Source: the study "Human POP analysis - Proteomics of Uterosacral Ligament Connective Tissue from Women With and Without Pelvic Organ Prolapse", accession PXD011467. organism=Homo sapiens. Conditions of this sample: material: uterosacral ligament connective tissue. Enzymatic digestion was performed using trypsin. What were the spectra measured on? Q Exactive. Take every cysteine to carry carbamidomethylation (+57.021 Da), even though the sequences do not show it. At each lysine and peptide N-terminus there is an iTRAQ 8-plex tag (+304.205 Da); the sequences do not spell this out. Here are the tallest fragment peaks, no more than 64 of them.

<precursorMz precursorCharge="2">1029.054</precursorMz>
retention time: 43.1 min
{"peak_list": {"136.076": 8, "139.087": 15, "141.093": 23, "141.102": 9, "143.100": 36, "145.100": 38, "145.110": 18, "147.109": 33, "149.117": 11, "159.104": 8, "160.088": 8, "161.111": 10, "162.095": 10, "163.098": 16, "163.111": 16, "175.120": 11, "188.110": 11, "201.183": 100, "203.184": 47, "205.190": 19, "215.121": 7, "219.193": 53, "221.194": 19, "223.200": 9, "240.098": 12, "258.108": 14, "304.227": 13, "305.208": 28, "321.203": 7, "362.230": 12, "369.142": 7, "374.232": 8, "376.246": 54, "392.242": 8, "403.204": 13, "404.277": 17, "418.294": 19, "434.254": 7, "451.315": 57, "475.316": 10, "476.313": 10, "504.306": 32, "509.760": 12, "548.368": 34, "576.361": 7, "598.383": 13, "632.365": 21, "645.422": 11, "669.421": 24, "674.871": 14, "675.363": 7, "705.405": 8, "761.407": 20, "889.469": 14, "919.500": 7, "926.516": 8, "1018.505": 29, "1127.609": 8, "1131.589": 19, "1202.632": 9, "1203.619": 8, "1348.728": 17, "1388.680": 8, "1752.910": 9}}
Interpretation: AQQEQELAADAFK
Estimated confidence: 0.99
Modified residues: only the fixed ones; Theoretical neutral mass: 2056.1050 Da; Protein match: Glucosidase 2 subunit beta (PRKCSH, P14314); Position in protein: 207-219; Measured neutral mass: 2056.093 Da; Order not fixed by the main ion series: A9-D10
Matched peaks: y1 = 451.315 | y2 = 598.383 | y3 = 669.421 | y6 = 926.516 | b1 = 376.246 | b2 = 504.306 | b3 = 632.365 | b4 = 761.407 | b5 = 889.469 | b6 = 1018.505 | b7 = 1131.589 | b8 = 1202.632 | b10 = 1388.680 | a2 = 476.313 | int. AAD = 258.108 | intact tag = 305.208